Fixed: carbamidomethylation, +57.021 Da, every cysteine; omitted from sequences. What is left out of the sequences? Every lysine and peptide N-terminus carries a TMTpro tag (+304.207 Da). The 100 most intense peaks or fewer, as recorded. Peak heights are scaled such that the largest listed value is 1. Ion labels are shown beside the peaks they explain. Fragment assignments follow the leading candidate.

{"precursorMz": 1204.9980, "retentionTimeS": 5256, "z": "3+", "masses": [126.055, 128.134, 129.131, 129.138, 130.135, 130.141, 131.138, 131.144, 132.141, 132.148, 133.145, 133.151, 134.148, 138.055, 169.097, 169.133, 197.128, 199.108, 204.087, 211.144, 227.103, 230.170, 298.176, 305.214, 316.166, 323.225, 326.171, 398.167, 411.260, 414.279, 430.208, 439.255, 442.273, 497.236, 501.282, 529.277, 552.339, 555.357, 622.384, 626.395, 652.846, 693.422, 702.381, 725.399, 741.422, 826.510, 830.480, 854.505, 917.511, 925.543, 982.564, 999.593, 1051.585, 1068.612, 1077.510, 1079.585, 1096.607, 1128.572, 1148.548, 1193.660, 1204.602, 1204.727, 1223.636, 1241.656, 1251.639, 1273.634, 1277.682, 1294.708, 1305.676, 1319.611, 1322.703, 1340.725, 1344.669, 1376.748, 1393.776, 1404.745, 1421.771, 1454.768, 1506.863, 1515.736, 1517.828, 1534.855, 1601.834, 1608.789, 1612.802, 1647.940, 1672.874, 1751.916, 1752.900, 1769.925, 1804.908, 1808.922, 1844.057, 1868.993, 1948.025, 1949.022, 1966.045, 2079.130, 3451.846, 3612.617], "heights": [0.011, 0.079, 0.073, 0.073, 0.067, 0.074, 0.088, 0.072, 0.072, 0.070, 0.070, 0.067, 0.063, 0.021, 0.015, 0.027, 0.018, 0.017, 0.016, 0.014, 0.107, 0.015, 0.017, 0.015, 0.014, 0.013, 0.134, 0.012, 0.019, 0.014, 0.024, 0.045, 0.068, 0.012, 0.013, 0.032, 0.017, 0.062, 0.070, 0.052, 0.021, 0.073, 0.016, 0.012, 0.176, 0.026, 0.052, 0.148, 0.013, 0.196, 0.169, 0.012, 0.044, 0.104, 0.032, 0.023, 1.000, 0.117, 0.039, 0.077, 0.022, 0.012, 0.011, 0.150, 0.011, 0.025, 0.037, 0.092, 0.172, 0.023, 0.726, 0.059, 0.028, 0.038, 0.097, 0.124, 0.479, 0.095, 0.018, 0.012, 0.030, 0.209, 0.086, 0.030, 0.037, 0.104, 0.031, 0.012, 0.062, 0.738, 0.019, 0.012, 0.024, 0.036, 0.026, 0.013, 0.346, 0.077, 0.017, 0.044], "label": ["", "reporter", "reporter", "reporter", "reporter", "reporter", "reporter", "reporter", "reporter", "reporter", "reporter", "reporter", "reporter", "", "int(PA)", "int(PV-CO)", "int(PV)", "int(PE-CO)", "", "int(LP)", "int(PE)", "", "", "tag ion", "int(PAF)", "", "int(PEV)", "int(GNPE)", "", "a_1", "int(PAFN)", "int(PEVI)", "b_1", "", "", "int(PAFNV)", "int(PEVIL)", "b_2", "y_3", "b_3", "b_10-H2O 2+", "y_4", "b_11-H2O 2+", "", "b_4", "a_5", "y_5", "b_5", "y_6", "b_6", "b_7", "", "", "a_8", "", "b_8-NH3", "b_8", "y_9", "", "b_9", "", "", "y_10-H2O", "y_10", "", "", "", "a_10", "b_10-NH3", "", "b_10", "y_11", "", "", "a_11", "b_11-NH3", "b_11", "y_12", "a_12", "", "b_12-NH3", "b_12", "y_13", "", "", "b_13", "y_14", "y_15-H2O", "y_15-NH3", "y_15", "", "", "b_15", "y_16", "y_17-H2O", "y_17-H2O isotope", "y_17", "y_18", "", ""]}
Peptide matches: {"HIADLAGNPEVILPVPAFNVIN[Ammonia-loss]GGSHAGNK": 0.70}

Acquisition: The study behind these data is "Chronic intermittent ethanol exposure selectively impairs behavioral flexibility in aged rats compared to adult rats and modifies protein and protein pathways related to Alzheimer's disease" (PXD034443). Biological source: Rattus norvegicus. Experimental condition: material: hippocampus; time: aged (70 weeks old at start); tmt mix: ethanol gavage and water gavage rats; fraction: 13. Enzyme: trypsin. Tandem mass spectra were obtained on Q Exactive HF.